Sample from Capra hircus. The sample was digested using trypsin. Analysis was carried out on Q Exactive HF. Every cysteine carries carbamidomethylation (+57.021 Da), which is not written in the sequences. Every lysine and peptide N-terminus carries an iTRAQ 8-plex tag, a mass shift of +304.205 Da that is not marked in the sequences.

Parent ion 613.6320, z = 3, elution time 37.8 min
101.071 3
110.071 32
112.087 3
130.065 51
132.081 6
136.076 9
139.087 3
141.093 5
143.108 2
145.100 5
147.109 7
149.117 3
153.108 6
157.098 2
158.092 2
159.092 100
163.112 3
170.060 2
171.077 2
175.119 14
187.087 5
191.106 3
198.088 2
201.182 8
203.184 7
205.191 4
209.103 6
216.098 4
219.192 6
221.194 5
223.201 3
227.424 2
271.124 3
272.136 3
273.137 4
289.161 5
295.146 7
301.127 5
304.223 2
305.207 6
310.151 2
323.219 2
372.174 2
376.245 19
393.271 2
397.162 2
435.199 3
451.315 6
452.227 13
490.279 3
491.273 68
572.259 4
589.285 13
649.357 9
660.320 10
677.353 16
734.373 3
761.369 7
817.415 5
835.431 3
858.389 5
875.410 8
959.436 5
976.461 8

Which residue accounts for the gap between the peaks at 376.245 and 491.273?
The gap amounts to 115.028; the matching residue is aspartate (D) at residue mass 115.027.

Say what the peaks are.
  175.119 y1 +R
  289.161 y2 +N
  452.227 y3 +Y
  589.285 y4 +H
  295.146 y4++
  660.320 y5 +A
  761.369 y6 +T
  875.410 y7 +N
  976.461 y8 +T
  376.245 b1 +A
  491.273 b2 +D
  677.353 b3 +W
  158.092 y1-NH3
  272.136 y2-NH3
  435.199 y3-NH3
  572.259 y4-NH3
  858.389 y7-NH3
  959.436 y8-NH3
  649.357 a3
  198.088 internal-TN-H2O
  209.103 internal-AH
  216.098 internal-TN
  273.137 internal-HY-CO
  301.127 internal-HY
  310.151 internal-TAH
  110.071 immonium H
  112.087 immonium R-NH3
  136.076 immonium Y
  159.092 immonium W

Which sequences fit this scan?
ADWWTNTAHYNR
Posterior probability: 99%
Lower-ranked matches: none